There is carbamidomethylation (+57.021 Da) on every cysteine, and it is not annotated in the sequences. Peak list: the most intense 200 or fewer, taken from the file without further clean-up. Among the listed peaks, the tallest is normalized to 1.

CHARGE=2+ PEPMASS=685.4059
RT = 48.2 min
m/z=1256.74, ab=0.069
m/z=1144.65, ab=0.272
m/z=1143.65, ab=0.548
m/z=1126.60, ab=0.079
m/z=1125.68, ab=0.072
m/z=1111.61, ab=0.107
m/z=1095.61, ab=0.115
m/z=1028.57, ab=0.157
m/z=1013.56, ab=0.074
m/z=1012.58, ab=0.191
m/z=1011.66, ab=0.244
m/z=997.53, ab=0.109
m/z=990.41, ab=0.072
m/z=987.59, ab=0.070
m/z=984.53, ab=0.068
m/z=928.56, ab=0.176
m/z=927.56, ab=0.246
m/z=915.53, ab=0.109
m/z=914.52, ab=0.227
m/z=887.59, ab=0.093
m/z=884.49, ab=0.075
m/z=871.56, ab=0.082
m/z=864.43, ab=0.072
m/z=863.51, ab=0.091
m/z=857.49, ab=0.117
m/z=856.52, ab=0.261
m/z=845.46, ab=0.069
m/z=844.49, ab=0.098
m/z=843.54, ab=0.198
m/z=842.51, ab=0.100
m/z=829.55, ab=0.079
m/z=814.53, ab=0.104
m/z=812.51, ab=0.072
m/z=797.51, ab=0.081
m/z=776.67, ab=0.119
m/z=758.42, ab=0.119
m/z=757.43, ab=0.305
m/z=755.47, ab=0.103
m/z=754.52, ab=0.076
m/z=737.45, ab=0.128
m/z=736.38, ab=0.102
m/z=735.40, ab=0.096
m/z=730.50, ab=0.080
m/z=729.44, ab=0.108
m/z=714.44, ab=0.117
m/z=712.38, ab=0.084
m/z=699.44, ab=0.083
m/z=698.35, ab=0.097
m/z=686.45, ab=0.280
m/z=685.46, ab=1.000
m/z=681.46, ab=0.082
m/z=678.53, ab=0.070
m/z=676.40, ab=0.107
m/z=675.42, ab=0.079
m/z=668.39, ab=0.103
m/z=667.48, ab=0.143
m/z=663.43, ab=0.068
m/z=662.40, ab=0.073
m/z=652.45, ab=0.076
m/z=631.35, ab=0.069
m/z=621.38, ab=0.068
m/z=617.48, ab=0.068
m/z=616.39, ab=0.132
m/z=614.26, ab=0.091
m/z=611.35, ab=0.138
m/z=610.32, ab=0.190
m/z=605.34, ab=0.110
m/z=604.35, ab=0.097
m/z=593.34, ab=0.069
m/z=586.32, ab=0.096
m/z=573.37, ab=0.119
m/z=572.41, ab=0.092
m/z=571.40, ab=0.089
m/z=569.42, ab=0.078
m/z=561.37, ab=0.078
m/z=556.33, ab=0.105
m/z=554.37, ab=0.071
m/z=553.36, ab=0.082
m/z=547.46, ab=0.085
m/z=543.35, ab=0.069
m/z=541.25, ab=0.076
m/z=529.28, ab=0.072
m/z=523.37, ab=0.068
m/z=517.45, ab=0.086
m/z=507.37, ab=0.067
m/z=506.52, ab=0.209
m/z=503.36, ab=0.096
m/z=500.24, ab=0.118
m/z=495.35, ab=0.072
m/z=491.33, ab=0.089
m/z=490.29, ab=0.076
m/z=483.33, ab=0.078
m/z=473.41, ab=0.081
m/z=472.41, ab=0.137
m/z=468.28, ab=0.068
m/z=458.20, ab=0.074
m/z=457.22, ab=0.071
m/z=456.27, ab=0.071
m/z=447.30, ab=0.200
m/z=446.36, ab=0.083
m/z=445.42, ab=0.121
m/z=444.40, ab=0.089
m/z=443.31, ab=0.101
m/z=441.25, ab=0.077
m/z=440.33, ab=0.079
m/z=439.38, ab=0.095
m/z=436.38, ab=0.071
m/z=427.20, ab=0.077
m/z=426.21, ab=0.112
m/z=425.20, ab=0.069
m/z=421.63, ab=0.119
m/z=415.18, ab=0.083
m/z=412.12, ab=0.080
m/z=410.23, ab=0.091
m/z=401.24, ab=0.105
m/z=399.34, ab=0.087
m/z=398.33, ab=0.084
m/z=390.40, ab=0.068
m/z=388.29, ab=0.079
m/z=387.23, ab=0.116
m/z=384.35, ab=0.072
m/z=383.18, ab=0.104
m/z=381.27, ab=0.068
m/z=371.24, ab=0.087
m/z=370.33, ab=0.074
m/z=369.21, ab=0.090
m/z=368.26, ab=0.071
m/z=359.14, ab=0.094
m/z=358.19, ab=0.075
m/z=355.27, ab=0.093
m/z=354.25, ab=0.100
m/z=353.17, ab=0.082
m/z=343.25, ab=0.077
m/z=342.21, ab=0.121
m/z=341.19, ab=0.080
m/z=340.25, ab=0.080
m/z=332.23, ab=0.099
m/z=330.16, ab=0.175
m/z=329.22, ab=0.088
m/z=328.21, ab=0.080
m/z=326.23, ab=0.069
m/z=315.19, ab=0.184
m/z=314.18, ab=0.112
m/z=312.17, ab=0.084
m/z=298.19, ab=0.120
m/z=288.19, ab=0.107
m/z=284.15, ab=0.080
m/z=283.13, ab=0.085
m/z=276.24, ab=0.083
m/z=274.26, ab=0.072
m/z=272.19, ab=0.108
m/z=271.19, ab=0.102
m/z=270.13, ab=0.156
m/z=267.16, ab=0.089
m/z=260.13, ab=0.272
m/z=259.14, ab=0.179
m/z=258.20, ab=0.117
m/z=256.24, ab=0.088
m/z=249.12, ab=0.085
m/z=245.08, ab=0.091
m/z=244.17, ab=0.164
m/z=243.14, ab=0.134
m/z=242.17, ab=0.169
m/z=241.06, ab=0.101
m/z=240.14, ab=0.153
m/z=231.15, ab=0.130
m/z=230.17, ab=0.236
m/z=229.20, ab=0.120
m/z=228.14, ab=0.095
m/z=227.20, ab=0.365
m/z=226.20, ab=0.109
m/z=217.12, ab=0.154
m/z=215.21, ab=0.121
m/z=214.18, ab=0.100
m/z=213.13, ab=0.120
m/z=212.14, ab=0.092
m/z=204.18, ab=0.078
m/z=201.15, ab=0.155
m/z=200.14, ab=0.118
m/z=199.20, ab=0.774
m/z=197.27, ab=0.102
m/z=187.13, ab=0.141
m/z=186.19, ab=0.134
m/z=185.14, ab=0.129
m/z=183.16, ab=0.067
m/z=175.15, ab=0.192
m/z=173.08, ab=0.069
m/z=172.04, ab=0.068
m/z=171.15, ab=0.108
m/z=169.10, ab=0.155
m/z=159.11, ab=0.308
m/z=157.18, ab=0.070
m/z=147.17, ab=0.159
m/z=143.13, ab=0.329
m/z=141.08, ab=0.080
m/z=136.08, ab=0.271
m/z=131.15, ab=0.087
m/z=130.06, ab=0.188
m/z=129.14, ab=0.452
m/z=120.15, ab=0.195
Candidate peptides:
#1 IISELQLQIQGK, 99%
Chemical formula: C61H108N16O19 | Explained intensity: 17% | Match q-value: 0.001 | Protein match: Epidermal growth factor receptor substrate 15-like 1 (A0A913WY62) | Taxon: Exaiptasia diaphana | Observed mass: 1368.797 Da | Stretches of unproven order: Q6-L7
Ion assignments:
m/z 147.17: y1 +K
m/z 204.18: y2 +G
m/z 332.23: y3 +Q
m/z 445.42: y4 +I
m/z 573.37: y5 +Q
m/z 814.53: y7 +QL
m/z 927.56: y8 +L
m/z 1143.65: y10 +SE
m/z 1256.74: y11 +I
m/z 227.20: b2 +II
m/z 314.18: b3 +S
m/z 443.31: b4 +E
m/z 556.33: b5 +L
m/z 797.51: b7 +QL
m/z 129.14: y1-H2O
m/z 425.20: b4-H2O
m/z 199.20: a2
m/z 676.40: p-H2O++
m/z 928.56: y8 13C
m/z 1144.65: y10 13C

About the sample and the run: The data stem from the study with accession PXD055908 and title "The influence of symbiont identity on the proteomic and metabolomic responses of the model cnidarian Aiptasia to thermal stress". The origin of the sample is Exaiptasia diaphana. The study asks how the identity of the dinoflagellate symbiont (native Breviolum minutum versus non-native Symbiodinium microadriaticum or Durusdinium trenchii) shapes the host proteome and metabolome response of the anemone Aiptasia to heat stress. Inoculated anemones were kept at control temperature or ramped to 32 °C, with 5 replicate jars per symbiont and temperature, and the host fraction was analysed. Host fraction separated from symbionts by centrifugation, freeze-dried; proteins from metabolite-extraction pellet by filter-aided prep (SDC, reduction, alkylation, trypsin), C18 desalting; nanoLC C18 gradient, Orbitrap Fusion Lumos DDA top-20 HCD, ion-trap MS2. Sample conditions: material: host tissue fraction (symbionts removed). Cleaved with trypsin. Peptides were fragmented with HCD and the spectra were recorded on Orbitrap Fusion Lumos. The fragment scans are low resolution (about ±0.5 m/z).